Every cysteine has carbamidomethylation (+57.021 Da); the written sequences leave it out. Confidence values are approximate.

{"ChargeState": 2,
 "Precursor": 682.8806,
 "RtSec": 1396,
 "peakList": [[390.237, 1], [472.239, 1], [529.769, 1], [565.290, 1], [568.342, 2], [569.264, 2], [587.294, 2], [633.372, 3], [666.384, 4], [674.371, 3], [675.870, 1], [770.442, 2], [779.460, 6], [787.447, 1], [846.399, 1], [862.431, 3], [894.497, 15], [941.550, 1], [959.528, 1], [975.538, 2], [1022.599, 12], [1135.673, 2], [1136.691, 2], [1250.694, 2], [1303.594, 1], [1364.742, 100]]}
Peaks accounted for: [(390.237, "y4"), (472.239, "DLKD internal"), (568.342, "y10(2+)"), (569.264, "b5-NH3"), (666.384, "y6"), (674.371, "precursor-NH3(2+)"), (779.460, "y7"), (862.431, "b7"), (894.497, "y8"), (1022.599, "y9"), (1135.673, "y10"), (1250.694, "y11"), (1364.742, "precursor")]
Candidate: NDLKDLYITAAK
Assignment confidence: firm
Modified residues: none | Elemental formula: C61H101N15O20 | Theoretical neutral mass: 1363.7347 Da | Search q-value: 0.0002 | Taxon: Phytophthora nicotianae | Stretches of unproven order: T9-K12

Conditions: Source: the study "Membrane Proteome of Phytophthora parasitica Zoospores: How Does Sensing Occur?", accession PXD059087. Source species: Phytophthora nicotianae. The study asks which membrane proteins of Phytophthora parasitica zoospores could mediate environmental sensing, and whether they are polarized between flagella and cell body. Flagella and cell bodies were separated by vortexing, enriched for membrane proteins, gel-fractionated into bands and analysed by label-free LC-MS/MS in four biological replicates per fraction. Recorded for this sample: material: zoospore flagella membrane fraction; time: zoospore stage; medium: V8 liquid medium, then 2% water agar for 7 days, zoospores released in water; extract: membrane-enriched (Mem-PER), SDS-PAGE gel band in-gel tryptic digest. Protease used: trypsin. The instrument in this experiment was timsTOF Pro.